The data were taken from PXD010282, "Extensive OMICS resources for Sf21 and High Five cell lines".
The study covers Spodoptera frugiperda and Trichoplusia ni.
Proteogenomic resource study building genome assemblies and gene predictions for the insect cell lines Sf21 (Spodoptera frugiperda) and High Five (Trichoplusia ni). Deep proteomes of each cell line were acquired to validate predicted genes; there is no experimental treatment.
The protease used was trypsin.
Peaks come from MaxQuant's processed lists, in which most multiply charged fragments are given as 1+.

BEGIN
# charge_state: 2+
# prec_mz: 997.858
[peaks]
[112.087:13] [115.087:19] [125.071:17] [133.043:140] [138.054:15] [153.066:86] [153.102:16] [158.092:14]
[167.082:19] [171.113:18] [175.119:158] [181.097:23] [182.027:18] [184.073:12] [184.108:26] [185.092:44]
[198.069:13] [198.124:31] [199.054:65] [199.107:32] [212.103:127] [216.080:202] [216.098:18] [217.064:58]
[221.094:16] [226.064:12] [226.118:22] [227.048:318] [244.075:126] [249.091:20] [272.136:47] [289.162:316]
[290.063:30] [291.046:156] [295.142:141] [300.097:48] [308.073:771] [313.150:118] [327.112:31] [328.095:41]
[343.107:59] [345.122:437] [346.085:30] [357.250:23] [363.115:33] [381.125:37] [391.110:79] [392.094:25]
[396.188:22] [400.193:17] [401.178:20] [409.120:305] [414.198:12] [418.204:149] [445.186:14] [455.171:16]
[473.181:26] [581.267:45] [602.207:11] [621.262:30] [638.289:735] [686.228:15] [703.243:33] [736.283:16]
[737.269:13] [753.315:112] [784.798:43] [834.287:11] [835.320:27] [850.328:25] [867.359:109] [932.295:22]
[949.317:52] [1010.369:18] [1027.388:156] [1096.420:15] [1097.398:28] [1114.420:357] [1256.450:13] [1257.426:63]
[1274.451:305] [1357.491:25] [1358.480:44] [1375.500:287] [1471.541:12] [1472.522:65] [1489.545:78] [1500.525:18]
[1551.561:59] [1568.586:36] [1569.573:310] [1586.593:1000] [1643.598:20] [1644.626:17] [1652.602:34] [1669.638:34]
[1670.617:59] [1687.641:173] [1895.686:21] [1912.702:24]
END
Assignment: C[Carbamidomethyl]M[Oxidation]TPNTC[Carbamidomethyl]SC[Carbamidomethyl]NDGYENR, probability 0.99
Mods: carbamidomethylation on C1, oxidation on M2, carbamidomethylation on C7 and carbamidomethylation on C9
Molecular formula: C74H115N25O32S4
Calculated mass: 1993.7023 Da
Bond coverage: 14 of 15
Neutral mass: 1993.701 Da
Peak labels: y13 (1586.593), b2 (308.073), y5 (638.289), b3-CH4SO (345.122), y9 (1114.420), y2 (289.162), y13-NH3 (1569.573), b3 (409.120), y10 (1274.451), y11 (1375.500), y14 (1687.641), y1 (175.119), y8 (1027.388), y3 (418.204), internal-TPN-H2O (295.142), a1 (133.043), internal-PN (212.103), b2-CH4SO (244.075), internal-TPN (313.150), y6 (753.315), y7 (867.359), b3-H2O (391.110), y12 (1489.545), y12-NH3 (1472.522), y10-NH3 (1257.426), y14-NH3 (1670.617), y2-NH3 (272.136), y4 (581.267), y11-NH3 (1358.480), y13-H2O^2 (784.798), a3 (381.125), y13-H2O (1568.586), y14-H2O (1669.638), internal-TP (199.107), b2-H2O (290.063), y5-NH3 (621.262), y9-NH3 (1097.398), y14-H2O^2 (835.320), internal-PNTC[Carbamidomethyl] (473.181), internal-PN-CO (184.108), y7-NH3 (850.328), y11-H2O (1357.491), internal-TP-H2O (181.097), internal-M[Oxidation]T (249.091), y3-NH3 (401.178), internal-NT (216.098), internal-TP-CO (171.113), y8-NH3 (1010.369), y3-H2O (400.193), y6-NH3 (736.283), internal-M[Oxidation]T-CO (221.094), y9-H2O (1096.420), y1-NH3 (158.092), imm R-NH3 (112.087), y10-H2O (1256.450), internal-TPNT (414.198), y12-H2O (1471.541), b5-H2O (602.207)